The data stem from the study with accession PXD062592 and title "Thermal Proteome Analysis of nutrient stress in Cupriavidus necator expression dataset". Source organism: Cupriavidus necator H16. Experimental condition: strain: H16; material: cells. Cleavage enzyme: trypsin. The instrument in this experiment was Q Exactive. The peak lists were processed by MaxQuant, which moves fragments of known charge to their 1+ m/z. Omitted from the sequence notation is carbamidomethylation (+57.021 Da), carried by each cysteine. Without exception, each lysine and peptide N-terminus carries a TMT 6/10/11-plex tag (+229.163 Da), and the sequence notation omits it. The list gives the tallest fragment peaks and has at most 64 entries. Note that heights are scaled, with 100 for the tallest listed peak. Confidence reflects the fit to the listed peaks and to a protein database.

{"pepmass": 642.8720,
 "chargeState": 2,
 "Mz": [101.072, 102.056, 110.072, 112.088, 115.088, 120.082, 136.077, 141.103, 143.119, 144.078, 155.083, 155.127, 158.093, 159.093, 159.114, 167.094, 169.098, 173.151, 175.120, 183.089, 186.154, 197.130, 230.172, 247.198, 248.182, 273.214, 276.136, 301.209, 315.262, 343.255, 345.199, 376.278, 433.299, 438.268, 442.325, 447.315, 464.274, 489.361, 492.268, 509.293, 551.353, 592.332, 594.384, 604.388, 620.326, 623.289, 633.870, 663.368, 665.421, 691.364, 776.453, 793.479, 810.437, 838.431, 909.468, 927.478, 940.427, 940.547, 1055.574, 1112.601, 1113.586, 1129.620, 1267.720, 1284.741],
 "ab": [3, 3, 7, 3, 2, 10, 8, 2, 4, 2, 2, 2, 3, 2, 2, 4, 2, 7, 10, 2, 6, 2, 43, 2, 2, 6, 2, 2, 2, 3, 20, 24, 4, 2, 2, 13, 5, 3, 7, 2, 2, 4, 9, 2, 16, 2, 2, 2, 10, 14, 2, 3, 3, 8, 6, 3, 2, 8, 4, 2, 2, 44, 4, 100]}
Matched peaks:
- y1 +K, 376.28
- y2 +A, 447.32
- y3 +F, 594.38
- y4 +A, 665.42
- y5 +Q, 793.48
- y6 +F, 940.55
- b1 +D, 345.20
- b2 +F, 492.27
- b3 +Q, 620.33
- b4 +A, 691.36
- b5 +F, 838.43
- b6 +A, 909.47
- y5-17, 776.45
- a2, 464.27
- a3, 592.33
- a4, 663.37
- a5, 810.44
- prec-18^2, 633.87
- prec, 1284.74
- imm(Q), 101.07
- imm(F), 120.08
- intact tag, 230.17
ID: DFQAFAK
Estimated confidence: confident
Competing matches: none close
Theoretical neutral mass: 1283.7280 Da; Explained intensity: 65%; Cleavages seen: 6 of 6; Protein match: Predicted redox protein, regulator of disulfide-bond formation (H16_A2760, Q0K832); Protein's organism: Cupriavidus necator; Order not fixed by the main ion series: none